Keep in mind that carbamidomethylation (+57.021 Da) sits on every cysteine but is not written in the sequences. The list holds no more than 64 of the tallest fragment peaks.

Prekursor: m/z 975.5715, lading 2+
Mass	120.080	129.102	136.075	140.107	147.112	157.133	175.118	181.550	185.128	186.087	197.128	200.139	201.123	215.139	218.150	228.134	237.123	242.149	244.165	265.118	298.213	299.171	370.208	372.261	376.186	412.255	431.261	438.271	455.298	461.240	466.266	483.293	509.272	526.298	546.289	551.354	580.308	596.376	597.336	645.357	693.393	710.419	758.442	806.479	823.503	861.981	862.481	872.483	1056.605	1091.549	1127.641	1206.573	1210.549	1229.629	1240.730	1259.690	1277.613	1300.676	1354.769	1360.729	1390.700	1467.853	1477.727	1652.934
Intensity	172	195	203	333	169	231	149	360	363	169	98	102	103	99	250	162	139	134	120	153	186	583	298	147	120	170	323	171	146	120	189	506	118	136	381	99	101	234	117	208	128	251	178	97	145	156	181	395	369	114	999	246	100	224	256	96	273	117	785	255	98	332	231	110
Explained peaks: 147.112 is y1, 218.150 is y2, 431.261 is y4, 546.289 is y5, 645.357 is y6, 758.442 is y7, 872.483 is y8, 1056.605 is y9, 1127.641 is y10, 1240.730 is y11, 1354.769 is y12, 1467.853 is y13, 1652.934 is y15, 185.128 is b2, 298.213 is b3, 483.293 is b5, 596.376 is b6, 710.419 is b7, 823.503 is b8, 129.102 is y1-H2O, 200.139 is y2-H2O, 201.123 is y2-NH3, 466.266 is b5-NH3, 693.393 is b7-NH3, 806.479 is b8-NH3, 157.133 is a2, 455.298 is a5, 186.087 is GQ internal, 228.134 is IN internal, 242.149 is QI internal, 299.171 is K[Propionyl]N internal, 370.208 is AK[Propionyl]N internal, 412.255 is K[Propionyl]NL internal
Putative IDs:
#1 LALGQINIAK[Propionyl]NLVDNVAK - 0.90
Elemental formula: C87H152N24O26
Precursor error: -1.3 ppm
Share of listed intensity explained: 64%
Bond coverage: 14 of 17
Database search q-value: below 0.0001
Precursor neutral mass: 1949.128 Da

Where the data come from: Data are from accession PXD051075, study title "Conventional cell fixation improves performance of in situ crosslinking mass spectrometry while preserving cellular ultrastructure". The study covers Escherichia coli and Homo sapiens. Conditions of this sample: strain: A549; material: cells; treatment: 4% formaldehyde fixation; dose: 1 mM labeling reagent; time: 30 min labeling; medium: Ham's F-12K with 10% FBS. The digest was prepared with trypsin. The fragmentation method was HCD, and the measurements were made on Orbitrap Eclipse.